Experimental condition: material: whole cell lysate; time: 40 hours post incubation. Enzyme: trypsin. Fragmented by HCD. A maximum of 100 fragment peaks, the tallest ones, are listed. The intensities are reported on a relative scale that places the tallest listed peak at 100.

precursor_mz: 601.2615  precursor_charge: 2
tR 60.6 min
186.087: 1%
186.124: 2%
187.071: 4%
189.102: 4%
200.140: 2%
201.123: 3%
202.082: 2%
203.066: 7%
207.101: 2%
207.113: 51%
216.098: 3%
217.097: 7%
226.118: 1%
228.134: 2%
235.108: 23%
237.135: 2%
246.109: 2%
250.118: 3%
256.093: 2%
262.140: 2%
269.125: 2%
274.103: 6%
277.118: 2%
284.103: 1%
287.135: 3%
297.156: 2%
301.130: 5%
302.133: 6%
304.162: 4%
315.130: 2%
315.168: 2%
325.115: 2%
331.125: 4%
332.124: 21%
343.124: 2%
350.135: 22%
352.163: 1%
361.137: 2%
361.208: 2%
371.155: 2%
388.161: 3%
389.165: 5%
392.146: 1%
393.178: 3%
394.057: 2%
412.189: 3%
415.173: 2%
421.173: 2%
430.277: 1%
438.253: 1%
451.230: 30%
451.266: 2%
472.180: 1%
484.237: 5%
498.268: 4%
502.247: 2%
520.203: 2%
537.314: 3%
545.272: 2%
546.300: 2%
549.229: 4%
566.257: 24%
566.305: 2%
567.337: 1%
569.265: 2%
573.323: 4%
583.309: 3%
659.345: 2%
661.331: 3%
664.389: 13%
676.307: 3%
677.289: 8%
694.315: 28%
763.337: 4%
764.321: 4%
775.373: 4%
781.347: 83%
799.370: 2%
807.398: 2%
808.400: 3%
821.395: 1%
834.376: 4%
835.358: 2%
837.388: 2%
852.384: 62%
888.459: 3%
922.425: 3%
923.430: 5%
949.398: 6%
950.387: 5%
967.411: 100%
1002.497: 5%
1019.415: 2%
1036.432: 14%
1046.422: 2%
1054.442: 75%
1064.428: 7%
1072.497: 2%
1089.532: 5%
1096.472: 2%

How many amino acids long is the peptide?
It has 10 residues.

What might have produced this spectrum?
FSDASQDFER
Estimated probability: 99%
Close rivals: n/a

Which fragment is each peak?
304.162 → y2
451.230 → y3
566.257 → y4
694.315 → y5
781.347 → y6
852.384 → y7
967.411 → y8
1054.442 → y9
235.108 → b2
350.135 → b3
421.173 → b4
287.135 → y2-NH3
549.229 → y4-NH3
676.307 → y5-H2O
677.289 → y5-NH3
763.337 → y6-H2O
764.321 → y6-NH3
834.376 → y7-H2O
835.358 → y7-NH3
949.398 → y8-H2O
950.387 → y8-NH3
1036.432 → y9-H2O
217.097 → b2-H2O
332.124 → b3-H2O
207.113 → a2
393.178 → a4
187.071 → internal DA
203.066 → internal SD
216.098 → internal SQ
256.093 → internal SDA-H2O
274.103 → internal SDA
277.118 → internal FE
331.125 → internal SQD
361.137 → internal SDAS
392.146 → internal DFE
520.203 → internal QDFE

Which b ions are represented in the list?
b2, b3 and b4.

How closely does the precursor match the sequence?
Referenced to the computed m/z of 601.2596, the error is +3.1 ppm.